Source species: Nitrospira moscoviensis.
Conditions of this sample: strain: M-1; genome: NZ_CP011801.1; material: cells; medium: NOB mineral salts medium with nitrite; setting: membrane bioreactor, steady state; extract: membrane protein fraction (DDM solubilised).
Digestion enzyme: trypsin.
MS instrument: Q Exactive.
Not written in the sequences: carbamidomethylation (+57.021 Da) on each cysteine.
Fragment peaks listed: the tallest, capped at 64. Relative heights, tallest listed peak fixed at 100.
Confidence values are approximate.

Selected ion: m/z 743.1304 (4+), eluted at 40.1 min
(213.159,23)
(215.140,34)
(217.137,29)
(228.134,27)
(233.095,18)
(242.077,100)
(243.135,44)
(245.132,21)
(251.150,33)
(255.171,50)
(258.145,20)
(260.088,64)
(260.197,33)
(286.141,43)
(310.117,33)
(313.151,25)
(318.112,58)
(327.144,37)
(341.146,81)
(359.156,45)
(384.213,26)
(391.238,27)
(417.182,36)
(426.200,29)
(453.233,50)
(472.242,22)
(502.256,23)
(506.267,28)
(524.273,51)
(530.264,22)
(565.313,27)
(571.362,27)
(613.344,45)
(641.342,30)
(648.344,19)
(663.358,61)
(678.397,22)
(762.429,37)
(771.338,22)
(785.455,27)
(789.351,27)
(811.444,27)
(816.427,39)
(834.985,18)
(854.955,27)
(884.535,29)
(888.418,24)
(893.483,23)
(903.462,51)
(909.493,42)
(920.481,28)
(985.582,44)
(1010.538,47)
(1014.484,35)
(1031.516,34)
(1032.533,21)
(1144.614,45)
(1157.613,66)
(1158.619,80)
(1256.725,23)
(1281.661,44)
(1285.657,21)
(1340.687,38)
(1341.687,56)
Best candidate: DGSVIMGEVIEMSGGLLHIQSPAAADMIK (confident, 99%)
Molecular formula: C127H213N33O42S3
Calculated monoisotopic mass: 2968.4708 Da
Error: +7.3 ppm
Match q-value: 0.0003
Source protein: DUF481 domain-containing protein (NITMOv2_0200, A0A0K2G6T4)
Protein's organism: Nitrospira moscoviensis
Measured neutral mass: 2968.492 Da
Stretches of unproven order: D1-S3, M6-E8, I10-E11, G14-L17, P22-A23, I28-K29
Explained peaks:
260.197 y2
391.238 y3
506.267 y4
648.344 y6
816.427 y8
903.462 y9
1031.516 y10
1144.614 y11
1281.661 y12
641.342 y12^2
811.444 y16^2
854.955 y17^2
920.481 y18^2
260.088 b3
359.156 b4
472.242 b5
789.351 b8
888.418 b9
1014.484 y10-NH3
1032.533 y20-H2O^2
242.077 b3-H2O
341.146 b4-H2O
771.338 b8-H2O
228.134 internal GGL
286.141 internal GEV
313.151 internal QSP
318.112 internal MGE
417.182 internal MGEV
426.200 internal PAAAD